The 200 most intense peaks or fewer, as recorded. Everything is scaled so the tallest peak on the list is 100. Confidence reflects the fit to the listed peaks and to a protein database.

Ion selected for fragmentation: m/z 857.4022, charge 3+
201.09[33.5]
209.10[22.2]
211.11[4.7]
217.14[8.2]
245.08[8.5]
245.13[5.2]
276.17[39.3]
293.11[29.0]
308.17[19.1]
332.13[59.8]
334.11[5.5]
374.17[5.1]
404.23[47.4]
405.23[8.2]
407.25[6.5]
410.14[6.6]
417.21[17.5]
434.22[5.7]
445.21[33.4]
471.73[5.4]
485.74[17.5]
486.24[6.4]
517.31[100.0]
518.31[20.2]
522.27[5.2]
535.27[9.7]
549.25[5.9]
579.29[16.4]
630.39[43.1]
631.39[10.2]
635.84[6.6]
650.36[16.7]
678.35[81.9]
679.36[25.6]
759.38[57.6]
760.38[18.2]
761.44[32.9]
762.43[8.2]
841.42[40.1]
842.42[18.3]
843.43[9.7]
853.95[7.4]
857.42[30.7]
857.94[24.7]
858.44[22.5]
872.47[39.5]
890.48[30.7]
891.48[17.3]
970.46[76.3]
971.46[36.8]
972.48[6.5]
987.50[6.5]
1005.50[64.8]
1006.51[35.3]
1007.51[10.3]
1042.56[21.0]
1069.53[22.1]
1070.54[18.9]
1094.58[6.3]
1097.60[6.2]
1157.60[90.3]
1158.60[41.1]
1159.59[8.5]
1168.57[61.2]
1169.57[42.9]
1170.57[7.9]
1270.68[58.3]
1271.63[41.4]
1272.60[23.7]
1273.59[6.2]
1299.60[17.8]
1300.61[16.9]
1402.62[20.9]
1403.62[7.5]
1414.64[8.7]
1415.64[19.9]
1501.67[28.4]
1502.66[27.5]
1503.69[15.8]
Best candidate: AHVVDGVYEVSDMYDEMILQTR [0.99]
Theoretical neutral mass: 2569.1829 Da; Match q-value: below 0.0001; Observed mass: 2569.185 Da
Explained peaks: 209.10 [b2], 217.14 [internal MI-CO], 245.08 [internal DE], 245.13 [internal MI], 276.17 [y2], 293.11 [internal YE], 308.17 [b3], 334.11 [internal SDM], 374.17 [internal EMI], 404.23 [y3], 405.23 [y3 iso1], 407.25 [b4], 410.14 [internal DMY], 485.74 [b9++], 486.24 [b9++ iso1], 517.31 [y4], 518.31 [y4 iso1], 522.27 [b5], 535.27 [b10++], 579.29 [b6], 630.39 [y5], 631.39 [y5 iso1], 650.36 [a7], 678.35 [b7], 679.36 [b7 iso1], 761.44 [y6], 841.42 [b8], 842.42 [b8 iso1], 843.43 [b8 iso2], 872.47 [y7-H2O], 890.48 [y7], 891.48 [y7 iso1], 970.46 [b9], 971.46 [b9 iso1], 987.50 [y8-H2O], 1005.50 [y8], 1006.51 [y8 iso1], 1007.51 [y8 iso2], 1069.53 [b10], 1070.54 [b10 iso1], 1168.57 [y9], 1169.57 [y9 iso1], 1170.57 [y9 iso2], 1299.60 [y10], 1300.61 [y10 iso1], 1402.62 [b13], 1403.62 [b13 iso1], 1414.64 [y11], 1501.67 [y12], 1502.66 [y12 iso1]

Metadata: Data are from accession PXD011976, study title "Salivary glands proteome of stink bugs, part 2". Sample species: Nezara viridula. Experimental condition: material: salivary glands; sex and stage: mature female; extract: soluble protein extract, trypsin digest. The digest was prepared with trypsin. Instrument of acquisition: Q Exactive Plus.